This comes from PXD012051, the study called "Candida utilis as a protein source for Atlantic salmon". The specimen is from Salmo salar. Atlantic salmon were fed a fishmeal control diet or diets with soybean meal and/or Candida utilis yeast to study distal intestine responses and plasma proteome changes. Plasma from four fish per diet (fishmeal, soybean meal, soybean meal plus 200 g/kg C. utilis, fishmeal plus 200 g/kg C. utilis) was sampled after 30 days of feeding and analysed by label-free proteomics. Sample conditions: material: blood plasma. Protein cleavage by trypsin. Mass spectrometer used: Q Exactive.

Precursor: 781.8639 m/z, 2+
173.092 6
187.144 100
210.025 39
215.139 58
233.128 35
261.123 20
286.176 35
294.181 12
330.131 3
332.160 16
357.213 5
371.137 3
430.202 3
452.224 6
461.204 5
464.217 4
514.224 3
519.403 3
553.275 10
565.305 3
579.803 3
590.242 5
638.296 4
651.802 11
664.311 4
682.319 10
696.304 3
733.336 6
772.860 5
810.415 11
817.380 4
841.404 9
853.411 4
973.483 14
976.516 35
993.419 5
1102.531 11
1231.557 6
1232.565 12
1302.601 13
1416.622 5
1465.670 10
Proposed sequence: PYAEEYKEQMFK
Certainty: 0.99
Calculated monoisotopic mass: 1561.7123 Da; Matched intensity: 39%; Bonds covered: 10 of 11; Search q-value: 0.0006; Precursor neutral mass: 1561.713 Da
Fragment ions: a2+ (233.128) | b2+ (261.123) | y2+ (294.181) | AEE internal (330.131) | b3+ (332.160) | b4+ (461.204) | y4+ (553.275) | b5+ (590.242) | y10++ (651.802) | y5-H2O+ (664.311) | y5+ (682.319) | y11++ (733.336) | p-H2O++ (772.860) | y6+ (810.415) | y7+ (973.483) | b8-NH3+ (993.419) | y8+ (1102.531) | y9+ (1231.557) | y10+ (1302.601) | b11+ (1416.622) | y11+ (1465.670)